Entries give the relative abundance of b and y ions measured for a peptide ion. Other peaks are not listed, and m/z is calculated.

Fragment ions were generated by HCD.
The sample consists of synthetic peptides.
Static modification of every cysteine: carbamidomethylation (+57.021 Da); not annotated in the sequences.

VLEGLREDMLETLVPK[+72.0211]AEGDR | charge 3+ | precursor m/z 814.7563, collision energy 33
175.119   11% y1;
213.160   7% b2;
342.202   1% b3;
347.167   4% y3;
374.185   1% y6++;
422.712   24% y7++;
456.743   1% b8++;
472.246   3% y8++;
476.210   2% y4;
522.263   3% b9++;
547.247   7% y5;
578.805   2% b10++;
579.312   1% y10++;
643.326   3% b11++;
643.833   2% y11++;
668.409   1% b6;
693.850   4% b12++;
747.363   5% y6;
797.452   1% b7;
844.416   100% y7;
912.479   5% b8;
943.484   18% y8;
1043.519   13% b9;
1056.568   3% y9;
1115.555   1% y19++;
1156.603   7% b10;
1157.616   8% y10;
1285.646   9% b11;
1286.659   5% y11;
1386.693   7% b12;
1499.777   6% b13;
1598.846   3% b14

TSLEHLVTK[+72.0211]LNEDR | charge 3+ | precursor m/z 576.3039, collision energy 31
175.119   48% y1;
189.087   36% b2;
284.640   2% b5++;
290.146   26% y2;
302.171   18% b3;
323.661   3% y5++;
341.182   13% b6++;
419.188   34% y3;
423.719   6% y6++;
431.214   3% b4;
474.243   3% y7++;
533.231   100% y4;
541.298   5% b9++;
568.273   22% b5;
580.320   11% y9++;
646.315   80% y5;
648.849   25% y10++;
681.357   64% b6;
713.370   4% y11++;
769.912   13% y12++;
780.425   38% b7;
813.428   17% y13++;
846.432   26% y6;
881.473   11% b8;
947.479   36% y7;
1046.548   25% y8;
1081.589   11% b9;
1159.632   8% y9

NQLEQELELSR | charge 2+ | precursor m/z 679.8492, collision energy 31
175.119   36% y1;
243.109   100% b2;
262.151   20% y2;
356.193   34% b3;
375.235   25% y3;
485.235   7% b4;
504.278   18% y4;
558.798   1% y9++;
617.362   27% y5;
742.337   7% b6;
746.404   24% y6;
855.421   1% b7;
874.463   56% y7;
984.463   2% b8;
1003.505   85% y8;
1097.547   30% b9;
1116.589   76% y9;
1244.648   1% y10

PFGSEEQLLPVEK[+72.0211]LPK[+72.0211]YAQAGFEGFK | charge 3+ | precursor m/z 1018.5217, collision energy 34
147.113   15% y1;
245.128   5% b2;
294.181   6% y2;
302.150   10% b3;
351.203   17% y3;
389.182   10% b4;
480.245   11% y4;
518.225   14% b5;
627.314   6% y5;
647.267   20% b6;
684.335   31% y6;
707.854   32% y12++;
755.372   33% y7;
775.326   36% b7;
883.431   15% y8;
888.410   58% b8;
954.468   29% y9;
1001.494   66% b9;
1117.531   34% y10;
1197.615   8% b11;
1287.660   5% b22++;
1317.647   10% y11;
1326.658   13% b12;
1414.700   100% y12;
1527.784   15% y13

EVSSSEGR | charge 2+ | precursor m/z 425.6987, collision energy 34
175.119   100% y1;
229.118   8% b2;
316.150   7% b3;
361.177   31% y7++;
361.183   31% y3;
403.182   46% b4

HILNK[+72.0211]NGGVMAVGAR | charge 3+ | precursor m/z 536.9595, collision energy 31
175.119   51% y1;
246.156   26% y2;
251.150   20% b2;
302.665   7% y6++;
303.178   40% y3;
339.700   8% b5++;
364.234   11% b3;
380.710   2% y8++;
402.246   38% y4;
425.233   25% b7++;
453.743   6% b8++;
473.283   62% y5;
478.277   14% b4;
503.277   3% b9++;
566.301   1% y11++;
568.798   1% b10++;
604.316   100% b11++;
604.324   100% y6;
653.850   1% b12++;
678.393   13% b5;
703.392   17% y7;
760.413   17% y8;
792.436   4% b6;
817.435   21% y9;
849.458   3% b7;
906.479   30% b8;
931.478   8% y10;
1005.548   9% b9;
1136.588   1% b10;
1207.625   2% b11

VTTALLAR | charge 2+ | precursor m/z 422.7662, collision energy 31
175.119   40% y1;
201.123   40% b2;
236.666   2% y4++;
246.156   13% y2;
302.171   2% b3;
322.708   3% y6++;
359.240   19% y3;
373.208   1% b4;
472.324   36% y4;
543.361   36% y5;
644.409   100% y6;
745.457   33% y7

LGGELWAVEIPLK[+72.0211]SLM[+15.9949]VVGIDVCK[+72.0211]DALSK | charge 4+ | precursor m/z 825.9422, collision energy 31
147.113   17% y1;
171.113   45% b2;
228.134   52% b3;
234.145   38% y2;
357.177   3% b4;
496.758   1% y8++;
688.858   1% y12++;
811.910   5% y14++;
826.446   100% b8;
868.452   1% y15++;
893.440   2% y7;
923.492   1% b24+++;
955.488   11% b9;
961.834   1% b25+++;
963.026   2% b17++;
1012.026   2% y17++;
1012.560   1% b18++;
1044.219   2% y27+++;
1063.226   21% y28+++;
1068.572   16% b10;
1097.613   1% b20++;
1204.661   1% b22++;
1416.250   1% y24++;
1442.248   2% b25++;
1477.766   1% b26++